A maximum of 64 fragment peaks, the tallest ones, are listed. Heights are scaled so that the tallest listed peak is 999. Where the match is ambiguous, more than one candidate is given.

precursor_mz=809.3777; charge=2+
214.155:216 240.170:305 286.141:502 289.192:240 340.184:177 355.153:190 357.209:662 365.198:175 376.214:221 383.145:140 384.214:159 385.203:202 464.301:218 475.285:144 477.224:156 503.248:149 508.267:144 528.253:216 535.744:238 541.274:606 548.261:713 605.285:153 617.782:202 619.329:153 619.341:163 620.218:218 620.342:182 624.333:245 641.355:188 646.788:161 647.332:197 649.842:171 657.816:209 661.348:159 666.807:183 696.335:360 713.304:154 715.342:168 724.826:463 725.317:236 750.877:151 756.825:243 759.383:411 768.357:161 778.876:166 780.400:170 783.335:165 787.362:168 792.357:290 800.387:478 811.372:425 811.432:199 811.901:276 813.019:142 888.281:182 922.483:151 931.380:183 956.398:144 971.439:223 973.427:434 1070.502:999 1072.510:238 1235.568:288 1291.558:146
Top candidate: LGDVYVN[-17.0265]DAFGTAHR
Confidence: 50%
Identified fragments: y5 (541.274) | y7 +AF (759.383) | y9 +N[-17.0265]D (971.439) | y10 +V (1070.502) | y10++ (535.744) | y12++ +VY (666.807) | b3 +LGD (286.141) | b4 +V (385.203) | b5 +Y (548.261) | b6 +V (647.332) | b12 (1235.568) | y3-H2O (365.198) | y9-H2O++ (477.224) | y12-H2O++ (657.816) | y13-H2O++ (715.342) | b14-H2O++ (713.304) | a4 (357.209) | a6 (619.341) | parent-H2O++ (800.387)

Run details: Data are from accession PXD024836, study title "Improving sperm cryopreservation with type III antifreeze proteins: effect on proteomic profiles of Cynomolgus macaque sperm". Enzyme used for proteolysis: trypsin. Instrument | timsTOF Pro.